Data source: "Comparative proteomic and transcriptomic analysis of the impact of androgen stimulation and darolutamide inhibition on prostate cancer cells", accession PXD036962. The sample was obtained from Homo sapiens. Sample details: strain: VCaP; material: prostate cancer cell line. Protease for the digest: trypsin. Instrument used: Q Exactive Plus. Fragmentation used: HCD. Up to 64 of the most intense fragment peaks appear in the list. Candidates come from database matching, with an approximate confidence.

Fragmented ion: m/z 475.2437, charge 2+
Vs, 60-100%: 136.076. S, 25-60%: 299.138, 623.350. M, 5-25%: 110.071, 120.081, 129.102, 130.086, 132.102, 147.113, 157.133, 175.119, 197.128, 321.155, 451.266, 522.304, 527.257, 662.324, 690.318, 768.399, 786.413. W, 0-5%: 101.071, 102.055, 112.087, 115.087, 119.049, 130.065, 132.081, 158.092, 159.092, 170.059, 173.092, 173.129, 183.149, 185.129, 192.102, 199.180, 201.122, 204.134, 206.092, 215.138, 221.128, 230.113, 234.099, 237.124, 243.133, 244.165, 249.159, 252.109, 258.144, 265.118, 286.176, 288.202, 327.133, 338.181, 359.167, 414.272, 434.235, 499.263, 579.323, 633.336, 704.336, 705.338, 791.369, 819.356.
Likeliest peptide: YYTALYR
Assignment confidence: almost certain
Mods: none
Bond coverage: 6 of 6
Observed mass: 948.473 Da
Order not shown by the fragments: none
Annotated peaks: 112.087 = R-NH3 immonium; 136.076 = Y immonium; 157.133 = int. AL-CO; 158.092 = y1-NH3; 173.092 = int. TA; 175.119 = y1; 185.129 = int. AL; 237.124 = int. YT-CO; 265.118 = int. YT; 286.176 = int. TAL; 299.138 = a2; 321.155 = y2-NH3; 327.133 = b2; 338.181 = y2; 434.235 = y3-NH3; 451.266 = y3; 522.304 = y4; 623.350 = y5; 768.399 = y6-H2O; 786.413 = y6